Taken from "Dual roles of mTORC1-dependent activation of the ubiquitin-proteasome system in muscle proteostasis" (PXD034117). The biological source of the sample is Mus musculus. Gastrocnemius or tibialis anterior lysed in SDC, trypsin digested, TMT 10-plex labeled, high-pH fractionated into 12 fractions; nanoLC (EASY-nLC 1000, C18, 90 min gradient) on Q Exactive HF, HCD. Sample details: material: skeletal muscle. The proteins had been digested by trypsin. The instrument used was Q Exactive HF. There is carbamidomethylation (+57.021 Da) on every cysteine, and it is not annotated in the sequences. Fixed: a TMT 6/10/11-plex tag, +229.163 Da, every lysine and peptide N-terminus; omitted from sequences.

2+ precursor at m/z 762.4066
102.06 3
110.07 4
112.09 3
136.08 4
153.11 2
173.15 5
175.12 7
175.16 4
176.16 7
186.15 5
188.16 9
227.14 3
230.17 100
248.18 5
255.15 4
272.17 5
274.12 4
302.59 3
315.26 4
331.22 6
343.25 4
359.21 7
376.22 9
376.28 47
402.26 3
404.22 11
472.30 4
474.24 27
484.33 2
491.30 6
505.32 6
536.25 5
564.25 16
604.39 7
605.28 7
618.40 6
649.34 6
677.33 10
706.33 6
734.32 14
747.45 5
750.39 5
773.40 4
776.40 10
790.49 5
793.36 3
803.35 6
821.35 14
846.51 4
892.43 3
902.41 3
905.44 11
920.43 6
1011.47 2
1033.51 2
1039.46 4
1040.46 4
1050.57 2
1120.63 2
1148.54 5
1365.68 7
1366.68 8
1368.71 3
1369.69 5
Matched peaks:
- 376.28: y1 +K
- 491.30: y2 +D
- 604.39: y3 +L
- 790.49: y5 +SV
- 1050.57: y7 +ME
- 359.21: b1 +E
- 474.24: b2 +D
- 605.28: b3 +M
- 734.32: b4 +E
- 821.35: b5 +S
- 920.43: b6 +V
- 1033.51: b7 +L
- 1148.54: b8 +D
- 803.35: b5-H2O
- 902.41: b6-H2O
- 331.22: a1
- 706.33: a4
- 793.36: a5
- 892.43: a6
- 102.06: E immonium
- 230.17: cleaved tag
Call: EDMESVLDK
Est. probability: 99%
Lower-ranked matches: none in contention
Modified residues: only the fixed ones | Chemical formula: C59[13C]8H112N12[15N]2O23S | Precursor mass error: +2.1 ppm | Bond coverage: 8 of 8 | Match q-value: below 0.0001 | Precursor neutral mass: 1522.799 Da